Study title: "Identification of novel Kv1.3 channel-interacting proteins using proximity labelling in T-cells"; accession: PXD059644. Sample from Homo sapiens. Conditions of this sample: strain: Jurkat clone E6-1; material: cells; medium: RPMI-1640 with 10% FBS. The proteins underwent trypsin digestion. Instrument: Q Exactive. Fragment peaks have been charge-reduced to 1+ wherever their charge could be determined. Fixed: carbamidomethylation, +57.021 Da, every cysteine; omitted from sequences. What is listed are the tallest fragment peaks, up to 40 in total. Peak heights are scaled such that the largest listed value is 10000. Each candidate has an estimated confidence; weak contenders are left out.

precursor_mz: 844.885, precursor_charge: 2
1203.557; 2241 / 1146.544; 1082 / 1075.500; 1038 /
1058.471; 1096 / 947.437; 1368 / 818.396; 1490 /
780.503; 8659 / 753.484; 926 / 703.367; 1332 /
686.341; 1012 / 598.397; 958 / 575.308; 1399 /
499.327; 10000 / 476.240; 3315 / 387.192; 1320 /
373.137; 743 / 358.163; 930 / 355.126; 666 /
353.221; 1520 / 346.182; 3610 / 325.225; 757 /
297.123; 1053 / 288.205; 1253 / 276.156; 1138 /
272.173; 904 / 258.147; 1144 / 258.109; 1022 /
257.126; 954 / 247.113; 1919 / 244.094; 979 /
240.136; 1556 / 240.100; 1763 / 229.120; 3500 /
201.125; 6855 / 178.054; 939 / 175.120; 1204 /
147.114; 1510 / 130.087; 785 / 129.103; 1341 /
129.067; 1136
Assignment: DLEQGAQEDQVAEEK
Match confidence: near certain
Runners-up: none in contention
Mods: none
Formula: C68H109N19O31
Calculated monoisotopic mass: 1687.7537 Da
Explained intensity: 54%
Bond coverage: 12 of 14
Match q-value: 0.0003
From protein: Rho GTPase-activating protein 30 (ARHGAP30, Q7Z6I6)
Location: 768-782
Species: Homo sapiens
Residues whose order the peaks leave open: D1-L2, A12-E13
Peak annotations:
mz,ion
147.114,y1
276.156,y2
476.240,y4
575.308,y5
703.367,y6
818.396,y7
947.437,y8
1075.500,y9
1146.544,y10
1203.557,y11
229.120,b2
358.163,b3
129.103,y1-H2O
130.087,y1-NH3
258.147,y2-H2O
387.192,y3-H2O
686.341,y6-NH3
1058.471,y9-NH3
201.125,a2
129.067,internal-GA
240.100,internal-EQ-H2O
244.094,internal-DQ
257.126,internal-QGA
258.109,internal-EQ
355.126,internal-QED-H2O
373.137,internal-QED